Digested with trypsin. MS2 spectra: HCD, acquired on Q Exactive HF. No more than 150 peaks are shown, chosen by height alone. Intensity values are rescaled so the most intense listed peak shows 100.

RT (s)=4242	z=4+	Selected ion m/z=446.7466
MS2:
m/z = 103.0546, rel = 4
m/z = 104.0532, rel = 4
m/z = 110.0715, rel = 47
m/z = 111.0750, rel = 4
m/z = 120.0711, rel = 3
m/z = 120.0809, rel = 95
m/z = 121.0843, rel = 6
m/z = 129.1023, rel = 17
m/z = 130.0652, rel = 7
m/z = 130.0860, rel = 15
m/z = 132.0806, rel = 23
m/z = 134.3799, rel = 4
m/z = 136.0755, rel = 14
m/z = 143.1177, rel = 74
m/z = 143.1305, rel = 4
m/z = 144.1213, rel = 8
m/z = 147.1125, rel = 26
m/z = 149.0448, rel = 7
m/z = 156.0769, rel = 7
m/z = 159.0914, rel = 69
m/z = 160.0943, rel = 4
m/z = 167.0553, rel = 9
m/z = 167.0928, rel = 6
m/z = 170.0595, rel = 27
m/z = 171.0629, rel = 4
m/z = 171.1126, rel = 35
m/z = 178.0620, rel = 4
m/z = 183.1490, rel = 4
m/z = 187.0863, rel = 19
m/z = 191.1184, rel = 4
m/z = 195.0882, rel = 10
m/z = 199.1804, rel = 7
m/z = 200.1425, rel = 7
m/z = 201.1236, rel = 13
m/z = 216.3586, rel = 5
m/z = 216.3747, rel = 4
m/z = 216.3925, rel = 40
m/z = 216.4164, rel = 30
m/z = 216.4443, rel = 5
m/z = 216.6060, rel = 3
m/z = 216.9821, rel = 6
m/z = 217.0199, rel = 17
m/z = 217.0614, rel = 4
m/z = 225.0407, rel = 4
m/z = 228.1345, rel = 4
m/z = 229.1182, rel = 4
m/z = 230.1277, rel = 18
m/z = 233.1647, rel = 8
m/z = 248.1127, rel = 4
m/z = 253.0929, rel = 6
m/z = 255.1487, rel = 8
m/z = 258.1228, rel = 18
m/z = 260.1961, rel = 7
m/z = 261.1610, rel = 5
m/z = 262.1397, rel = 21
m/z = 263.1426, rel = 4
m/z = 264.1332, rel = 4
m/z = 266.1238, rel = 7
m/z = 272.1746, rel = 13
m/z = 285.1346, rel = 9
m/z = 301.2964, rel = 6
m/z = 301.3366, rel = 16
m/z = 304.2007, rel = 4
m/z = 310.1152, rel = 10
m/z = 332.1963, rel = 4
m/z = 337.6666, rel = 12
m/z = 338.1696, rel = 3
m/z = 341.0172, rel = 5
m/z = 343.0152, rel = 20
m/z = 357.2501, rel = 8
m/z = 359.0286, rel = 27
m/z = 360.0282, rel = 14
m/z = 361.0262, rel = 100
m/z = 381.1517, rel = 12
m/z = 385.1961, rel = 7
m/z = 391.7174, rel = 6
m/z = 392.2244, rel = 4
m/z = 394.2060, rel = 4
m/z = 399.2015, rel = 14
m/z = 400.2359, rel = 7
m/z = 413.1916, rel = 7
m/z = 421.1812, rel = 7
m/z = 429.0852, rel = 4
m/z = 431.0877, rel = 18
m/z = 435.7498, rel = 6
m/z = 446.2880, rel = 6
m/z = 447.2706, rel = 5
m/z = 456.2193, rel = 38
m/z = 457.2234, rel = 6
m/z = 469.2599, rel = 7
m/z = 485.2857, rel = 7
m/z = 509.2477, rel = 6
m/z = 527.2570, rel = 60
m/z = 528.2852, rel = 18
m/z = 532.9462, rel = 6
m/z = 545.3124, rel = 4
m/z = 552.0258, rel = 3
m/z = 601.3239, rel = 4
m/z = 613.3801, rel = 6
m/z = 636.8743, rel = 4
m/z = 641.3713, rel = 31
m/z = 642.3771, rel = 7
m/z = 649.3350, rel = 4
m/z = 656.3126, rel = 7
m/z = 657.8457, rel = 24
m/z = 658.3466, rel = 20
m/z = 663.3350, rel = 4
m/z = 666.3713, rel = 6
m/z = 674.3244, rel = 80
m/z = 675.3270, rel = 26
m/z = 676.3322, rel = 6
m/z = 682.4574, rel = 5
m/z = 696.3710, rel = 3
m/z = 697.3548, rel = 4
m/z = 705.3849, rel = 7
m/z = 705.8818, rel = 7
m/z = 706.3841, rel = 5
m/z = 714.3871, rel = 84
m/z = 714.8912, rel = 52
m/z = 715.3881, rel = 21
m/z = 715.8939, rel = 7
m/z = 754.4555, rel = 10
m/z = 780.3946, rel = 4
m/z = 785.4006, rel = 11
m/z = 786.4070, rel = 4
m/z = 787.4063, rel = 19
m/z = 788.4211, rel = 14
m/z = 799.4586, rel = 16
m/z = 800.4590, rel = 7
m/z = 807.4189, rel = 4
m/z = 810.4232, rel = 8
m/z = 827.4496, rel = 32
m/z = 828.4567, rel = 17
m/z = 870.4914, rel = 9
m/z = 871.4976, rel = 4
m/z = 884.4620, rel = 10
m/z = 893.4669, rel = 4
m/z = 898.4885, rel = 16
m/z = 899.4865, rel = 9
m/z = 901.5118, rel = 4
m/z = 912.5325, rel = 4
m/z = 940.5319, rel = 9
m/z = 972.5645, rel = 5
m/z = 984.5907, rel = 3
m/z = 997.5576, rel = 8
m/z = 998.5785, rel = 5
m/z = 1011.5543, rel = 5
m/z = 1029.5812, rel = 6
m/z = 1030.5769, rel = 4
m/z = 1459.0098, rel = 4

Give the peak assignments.
147.1125 → y1 +K
262.1397 → y2 +D
399.2015 → y3 +H
456.2193 → y4 +G
527.2570 → y5 +A
264.1332 → y5²⁺
674.3244 → y6 +F
337.6666 → y6²⁺
787.4063 → y7 +I
394.2060 → y7²⁺
657.8457 → y12²⁺
714.3871 → y13²⁺ +L
171.1126 → b2 +VA
827.4496 → b7
884.4620 → b8 +G
997.5576 → b9 +I
129.1023 → y1-H2O
130.0860 → y1-NH3
509.2477 → y5-H2O
656.3126 → y6-H2O
649.3350 → y12-NH3²⁺
705.3849 → y13-H2O²⁺
705.8818 → y13-NH3²⁺
810.4232 → b7-NH3
143.1177 → a2
799.4586 → a7
167.0928 → internal GH-CO
195.0882 → internal GH
228.1345 → internal LN
230.1277 → internal AW-CO
233.1647 → internal IF-CO
253.0929 → internal HD
258.1228 → internal AW
261.1610 → internal IF
266.1238 → internal AGH
310.1152 → internal GHD
332.1963 → internal IFA
381.1517 → internal AGHD
413.1916 → internal FAGH
110.0715 → imm H
120.0809 → imm F
159.0914 → imm W
111.0750 → imm H+i
121.0843 → imm F+i
144.1213 → a2+i
160.0943 → imm W+i
263.1426 → y2+i
338.1696 → y6²⁺+i
457.2234 → y4+i
658.3466 → y12²⁺+i
675.3270 → y6+i
676.3322 → y6+2i
706.3841 → y13-NH3²⁺+i
714.8912 → y13²⁺+i
715.3881 → y13²⁺+2i
715.8939 → y13²⁺+3i
800.4590 → a7+i
828.4567 → b7+i

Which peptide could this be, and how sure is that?
VAWLNRSGIIFAGHDK
Certainty: confident, 99%
Lower-ranked matches: none in contention

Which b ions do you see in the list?
b2, b7, b8 and b9.

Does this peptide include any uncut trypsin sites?
1, located after R6.

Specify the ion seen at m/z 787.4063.
The signal at m/z 787.4063 corresponds to y7, namely the last 7 residues (IFAGHDK), charge 1+.